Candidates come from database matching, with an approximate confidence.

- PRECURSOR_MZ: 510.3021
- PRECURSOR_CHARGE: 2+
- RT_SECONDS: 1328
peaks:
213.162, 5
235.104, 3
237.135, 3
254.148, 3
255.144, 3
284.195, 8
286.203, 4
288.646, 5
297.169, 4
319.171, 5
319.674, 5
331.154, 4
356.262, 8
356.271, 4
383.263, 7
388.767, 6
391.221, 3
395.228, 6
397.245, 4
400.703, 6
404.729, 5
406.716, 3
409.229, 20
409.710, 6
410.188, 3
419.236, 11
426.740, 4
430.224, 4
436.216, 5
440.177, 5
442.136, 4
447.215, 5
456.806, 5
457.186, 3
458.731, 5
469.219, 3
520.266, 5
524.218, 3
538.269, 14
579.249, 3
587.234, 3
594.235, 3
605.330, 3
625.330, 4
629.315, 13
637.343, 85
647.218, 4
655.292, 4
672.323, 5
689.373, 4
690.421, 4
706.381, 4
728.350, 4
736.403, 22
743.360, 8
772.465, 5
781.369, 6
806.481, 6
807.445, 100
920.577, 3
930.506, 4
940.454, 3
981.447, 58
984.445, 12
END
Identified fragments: 409.229 is y3 +PHR; 538.269 is y4 +Q[+0.9840]; 637.343 is y5 +V; 319.171 is y5++; 736.403 is y6 +V; 807.445 is y7 +A; 213.162 is b2 +VI; 284.195 is b3 +A; 383.263 is b4 +V; 690.421 is b7-H2O
Leading candidate: VIAVVQ[+0.9840]PHR (confident)
Explained intensity: 47% | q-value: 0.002 | Protein match: UDP-N-acetylmuramate--L-alanine ligase (murC, B8H086) | Position in protein: 364-372 | Taxon: Caulobacter vibrioides | Precursor neutral mass: 1018.590 Da

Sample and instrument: The sample under study is from Caulobacter vibrioides NA1000. Experimental condition: strain: NA1000; medium: PYE. Cleaved with trypsin. Instrument for these spectra: timsTOF Pro.